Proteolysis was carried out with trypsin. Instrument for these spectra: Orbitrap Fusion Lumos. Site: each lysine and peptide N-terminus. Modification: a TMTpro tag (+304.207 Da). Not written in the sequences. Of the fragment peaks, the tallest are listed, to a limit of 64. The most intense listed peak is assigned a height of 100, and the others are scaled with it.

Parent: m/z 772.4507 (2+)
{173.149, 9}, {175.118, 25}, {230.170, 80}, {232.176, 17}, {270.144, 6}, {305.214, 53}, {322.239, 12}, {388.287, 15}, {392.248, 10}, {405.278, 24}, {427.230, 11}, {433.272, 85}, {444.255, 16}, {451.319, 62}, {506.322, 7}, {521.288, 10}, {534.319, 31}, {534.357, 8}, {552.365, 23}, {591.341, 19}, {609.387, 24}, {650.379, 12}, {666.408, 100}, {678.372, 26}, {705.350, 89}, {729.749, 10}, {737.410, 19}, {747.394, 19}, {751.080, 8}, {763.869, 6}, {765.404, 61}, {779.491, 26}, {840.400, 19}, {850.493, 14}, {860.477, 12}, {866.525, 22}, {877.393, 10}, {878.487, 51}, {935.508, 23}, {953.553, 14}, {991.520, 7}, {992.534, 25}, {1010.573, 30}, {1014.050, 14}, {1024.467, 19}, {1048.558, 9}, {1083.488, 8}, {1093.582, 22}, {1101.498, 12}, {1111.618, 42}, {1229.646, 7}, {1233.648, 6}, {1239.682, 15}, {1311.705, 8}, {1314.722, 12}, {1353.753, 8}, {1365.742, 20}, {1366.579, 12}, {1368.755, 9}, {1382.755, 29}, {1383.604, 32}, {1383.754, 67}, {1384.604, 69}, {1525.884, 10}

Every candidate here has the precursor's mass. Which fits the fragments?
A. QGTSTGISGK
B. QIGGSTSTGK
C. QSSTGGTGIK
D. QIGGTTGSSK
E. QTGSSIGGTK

The peptide is QTGSSIGGTK (E).

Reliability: 99%
Ion assignments:
y1 +K: 451.319
y2 +T: 552.365
y3 +G: 609.387
y4 +G: 666.408
y5 +I: 779.491
y6 +S: 866.525
y7 +S: 953.553
y8 +G: 1010.573
y9 +T: 1111.618
b1 +Q: 433.272
b2 +T: 534.319
b3 +G: 591.341
b4 +S: 678.372
b5 +S: 765.404
b6 +I: 878.487
b7 +G: 935.508
b8 +G: 992.534
b9 +T: 1093.582
y2-H2O: 534.357
b5-H2O: 747.394
b6-H2O: 860.477
a1: 405.278
a2: 506.322
a4: 650.379
a5: 737.410
a6: 850.493
cleaved tag: 305.214